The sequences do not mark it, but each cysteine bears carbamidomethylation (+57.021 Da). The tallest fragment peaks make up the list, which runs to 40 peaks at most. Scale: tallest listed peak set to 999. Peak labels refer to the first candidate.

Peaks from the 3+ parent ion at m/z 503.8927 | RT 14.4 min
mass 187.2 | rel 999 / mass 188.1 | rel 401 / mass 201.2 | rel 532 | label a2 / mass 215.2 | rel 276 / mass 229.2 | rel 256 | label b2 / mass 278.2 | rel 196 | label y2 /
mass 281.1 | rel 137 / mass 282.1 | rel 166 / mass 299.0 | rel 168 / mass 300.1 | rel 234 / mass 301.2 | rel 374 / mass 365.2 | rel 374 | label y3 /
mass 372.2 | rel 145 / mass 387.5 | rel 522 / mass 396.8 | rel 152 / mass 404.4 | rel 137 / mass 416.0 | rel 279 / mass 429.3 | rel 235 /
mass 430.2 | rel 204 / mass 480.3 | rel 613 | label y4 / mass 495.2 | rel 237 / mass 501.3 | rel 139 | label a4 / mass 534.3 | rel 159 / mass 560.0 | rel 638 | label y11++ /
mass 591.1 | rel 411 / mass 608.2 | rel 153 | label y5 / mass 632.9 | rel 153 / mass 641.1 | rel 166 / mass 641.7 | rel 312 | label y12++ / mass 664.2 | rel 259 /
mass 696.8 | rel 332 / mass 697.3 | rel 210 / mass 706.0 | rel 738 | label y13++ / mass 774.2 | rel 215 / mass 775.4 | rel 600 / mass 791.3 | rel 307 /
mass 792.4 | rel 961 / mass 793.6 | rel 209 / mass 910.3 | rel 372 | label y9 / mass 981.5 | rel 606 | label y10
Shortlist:
1. VEYHAGGSTQN(deam)SMK (98%)
Modifications: deamidation on N11
Elemental formula: C62H96N18O24S
Precursor mass error: -0.2 ppm
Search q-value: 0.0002
Protein's organism: Mus musculus

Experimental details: The sample is from Mus musculus. enzyme=trypsin. Recorded with HCD fragmentation (instrument: Orbitrap Eclipse). Fragment masses are of low resolution, good to about 0.5 m/z.